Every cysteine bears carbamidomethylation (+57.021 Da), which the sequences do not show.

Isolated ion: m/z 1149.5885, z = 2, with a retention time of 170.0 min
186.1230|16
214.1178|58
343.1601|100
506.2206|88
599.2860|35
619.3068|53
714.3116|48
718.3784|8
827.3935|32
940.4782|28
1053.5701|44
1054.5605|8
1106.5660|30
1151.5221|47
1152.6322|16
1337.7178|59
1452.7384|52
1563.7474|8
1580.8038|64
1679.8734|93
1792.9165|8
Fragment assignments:
599.2860	y5
714.3116	y6
827.3935	y7
940.4782	y8
1053.5701	y9
1152.6322	y10
1337.7178	y12
1452.7384	y13
1580.8038	y14
1679.8734	y15
214.1178	b2
343.1601	b3
506.2206	b4
619.3068	b5
718.3784	b6
1563.7474	y14-NH3
186.1230	a2
Likeliest peptide: NVEYIVQDGQVLLIDEHTGR, 99%
Modifications: none
Calculated monoisotopic mass: 2297.1652 Da
Bonds covered: 13 of 19
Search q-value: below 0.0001
Protein match: Protein translocase subunit SecA (secA, Q88N69)
Residues: 323-342
Measured neutral mass: 2297.162 Da
Residues the ladder does not order: N1-V2, G9-Q10, E16-R20

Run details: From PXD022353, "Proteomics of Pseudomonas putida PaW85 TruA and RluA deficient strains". Biological source: Pseudomonas putida KT2440. Conditions of this sample: strain: PaW85 (KT2440 isogenic); material: whole cells; genotype: rluA deletion; medium: M9 glucose + casamino acids; time: mid-log phase. For digestion, trypsin was used. Measured on LTQ Orbitrap XL.